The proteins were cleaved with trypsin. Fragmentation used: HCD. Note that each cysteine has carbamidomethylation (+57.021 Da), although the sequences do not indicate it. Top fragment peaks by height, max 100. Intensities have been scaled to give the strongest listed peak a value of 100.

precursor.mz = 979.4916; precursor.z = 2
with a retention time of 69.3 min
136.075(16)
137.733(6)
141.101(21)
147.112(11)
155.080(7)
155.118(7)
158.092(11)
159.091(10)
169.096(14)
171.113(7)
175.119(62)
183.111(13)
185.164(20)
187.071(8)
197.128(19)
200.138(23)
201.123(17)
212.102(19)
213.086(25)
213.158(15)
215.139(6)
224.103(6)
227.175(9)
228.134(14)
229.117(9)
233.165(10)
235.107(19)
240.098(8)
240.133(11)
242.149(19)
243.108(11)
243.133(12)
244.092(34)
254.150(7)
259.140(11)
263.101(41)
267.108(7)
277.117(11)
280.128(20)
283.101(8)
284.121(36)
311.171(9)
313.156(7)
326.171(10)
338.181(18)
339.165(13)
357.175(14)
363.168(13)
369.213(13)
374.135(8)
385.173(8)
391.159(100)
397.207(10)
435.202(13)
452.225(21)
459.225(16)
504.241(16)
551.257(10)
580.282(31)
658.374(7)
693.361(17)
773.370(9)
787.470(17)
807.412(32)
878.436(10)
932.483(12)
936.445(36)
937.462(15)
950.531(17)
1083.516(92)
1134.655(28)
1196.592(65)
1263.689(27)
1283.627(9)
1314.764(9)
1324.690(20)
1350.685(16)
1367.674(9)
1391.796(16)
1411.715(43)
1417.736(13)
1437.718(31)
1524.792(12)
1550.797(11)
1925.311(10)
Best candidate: FDQRSKIFENLQNYR
Chance of being right: 90%
Modifications: none; Calculated monoisotopic mass: 1956.9806 Da; Explained intensity: 53%; Backbone bonds with an ion: 13 of 14; Measured neutral mass: 1956.969 Da; Order not shown by the fragments: F1-D2
Matched peaks: y1 = 175.12 | y2 = 338.18 | y3 = 452.23 | y4 = 580.28 | y5 = 693.36 | y6 = 807.41 | y7 = 936.45 | y8 = 1083.52 | y9 = 1196.59 | y10 = 1324.69 | y11 = 1411.72 | b2 = 263.10 | b3 = 391.16 | y1-NH3 = 158.09 | y3-NH3 = 435.20 | y12-NH3 = 1550.80 | b3-NH3 = 374.14 | a2 = 235.11 | a3 = 363.17 | NL-CO internal = 200.14 | NL internal = 228.13 | LQ internal = 242.15 | QN internal = 243.11 | DQ internal = 244.09 | FE internal = 277.12 | ENL-H2O internal = 339.17 | ENL internal = 357.18 | IFEN internal = 504.24 | imm(Y) = 136.08